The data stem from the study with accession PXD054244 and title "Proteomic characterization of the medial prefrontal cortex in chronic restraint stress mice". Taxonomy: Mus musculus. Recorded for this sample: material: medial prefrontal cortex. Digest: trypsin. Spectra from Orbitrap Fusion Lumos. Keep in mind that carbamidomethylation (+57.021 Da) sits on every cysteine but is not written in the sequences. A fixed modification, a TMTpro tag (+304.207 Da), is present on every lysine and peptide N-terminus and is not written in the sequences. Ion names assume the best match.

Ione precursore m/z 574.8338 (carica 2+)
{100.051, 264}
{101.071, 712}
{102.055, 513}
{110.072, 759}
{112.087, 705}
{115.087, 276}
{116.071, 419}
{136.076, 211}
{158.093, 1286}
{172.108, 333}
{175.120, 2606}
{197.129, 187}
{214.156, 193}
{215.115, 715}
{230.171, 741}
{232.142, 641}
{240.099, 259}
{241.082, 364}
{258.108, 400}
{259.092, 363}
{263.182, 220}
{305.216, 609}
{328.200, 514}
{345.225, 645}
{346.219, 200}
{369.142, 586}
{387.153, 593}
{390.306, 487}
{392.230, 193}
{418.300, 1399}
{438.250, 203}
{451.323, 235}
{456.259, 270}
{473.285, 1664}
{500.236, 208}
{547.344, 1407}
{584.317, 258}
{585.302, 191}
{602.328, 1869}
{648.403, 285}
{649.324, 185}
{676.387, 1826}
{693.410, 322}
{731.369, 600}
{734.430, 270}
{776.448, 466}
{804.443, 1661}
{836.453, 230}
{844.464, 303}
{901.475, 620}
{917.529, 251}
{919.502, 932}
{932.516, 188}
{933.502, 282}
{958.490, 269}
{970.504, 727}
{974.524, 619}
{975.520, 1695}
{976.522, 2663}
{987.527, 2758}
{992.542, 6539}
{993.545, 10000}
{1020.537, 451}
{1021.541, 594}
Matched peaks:
mz,ion
175.120,y1 +R
232.142,y2 +G
345.225,y3 +L
473.285,y4 +Q
602.328,y5 +E
731.369,y6 +E
418.300,b1 +L
547.344,b2 +E
676.387,b3 +E
804.443,b4 +Q
917.529,b5 +L
158.093,y1-NH3
215.115,y2-NH3
328.200,y3-NH3
456.259,y4-NH3
584.317,y5-H2O
585.302,y5-NH3
390.306,a1
776.448,a4
369.142,EEQ-H2O internal
387.153,EEQ internal
500.236,EEQL internal
101.071,Imm-Q
102.055,Imm-E
112.087,Imm-R-NH3
305.216,cleaved tag
Top hit: LEEQLGR 99%
Modified residues: only the fixed ones; Monoisotopic mass: 1147.6522 Da; Matched intensity: 39%; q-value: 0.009; Source protein: Coronin-1B (Coro1b, Q9WUM3); Protein positions: 472-478; Taxon: Mus musculus; Order taken from the database: none